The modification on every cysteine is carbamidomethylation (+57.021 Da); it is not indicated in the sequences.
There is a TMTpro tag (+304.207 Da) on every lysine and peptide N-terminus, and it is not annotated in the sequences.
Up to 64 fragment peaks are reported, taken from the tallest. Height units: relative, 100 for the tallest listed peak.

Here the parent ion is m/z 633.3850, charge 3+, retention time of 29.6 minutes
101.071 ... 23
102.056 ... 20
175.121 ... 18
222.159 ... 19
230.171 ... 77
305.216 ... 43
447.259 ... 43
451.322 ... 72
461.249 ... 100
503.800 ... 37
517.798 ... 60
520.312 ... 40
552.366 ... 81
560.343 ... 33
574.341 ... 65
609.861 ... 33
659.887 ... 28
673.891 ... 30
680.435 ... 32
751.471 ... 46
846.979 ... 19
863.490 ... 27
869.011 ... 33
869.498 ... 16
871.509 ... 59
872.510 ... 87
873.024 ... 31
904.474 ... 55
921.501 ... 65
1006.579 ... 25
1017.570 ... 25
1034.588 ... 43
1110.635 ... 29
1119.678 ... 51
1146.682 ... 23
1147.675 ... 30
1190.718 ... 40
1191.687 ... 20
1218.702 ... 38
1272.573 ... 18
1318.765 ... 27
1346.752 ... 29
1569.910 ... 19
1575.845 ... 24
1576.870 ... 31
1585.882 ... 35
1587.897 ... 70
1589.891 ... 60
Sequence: TRTEELIAQTK [fairly confident, 90%]
Theoretical neutral mass: 1897.1130 Da
Bond coverage: 6 of 10
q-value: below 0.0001
From protein: Neurolysin, mitochondrial (Nln, Q91YP2)
Residues the ladder does not order: T1-E5
Assigned peaks: imm. Q (101.07), imm. E (102.06), cleaved tag (305.22), y1 (451.32), b5^2 (461.25), b6^2 (517.80), y2 (552.37), b7^2 (574.34), b8^2 (609.86), y9-18^2 (659.89), b9^2 (673.89), y3 (680.44), y4 (751.47), b5-17 (904.47), b5 (921.50), b6-17 (1017.57), b6 (1034.59), a7 (1119.68), b7 (1147.68), a8 (1190.72), b8 (1218.70), y9-18 (1318.77), b9 (1346.75)

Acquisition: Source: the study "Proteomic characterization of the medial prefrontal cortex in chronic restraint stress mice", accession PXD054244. The material is from Mus musculus. The peptides result from digestion with trypsin. The experiment used Orbitrap Fusion Lumos as its mass spectrometer.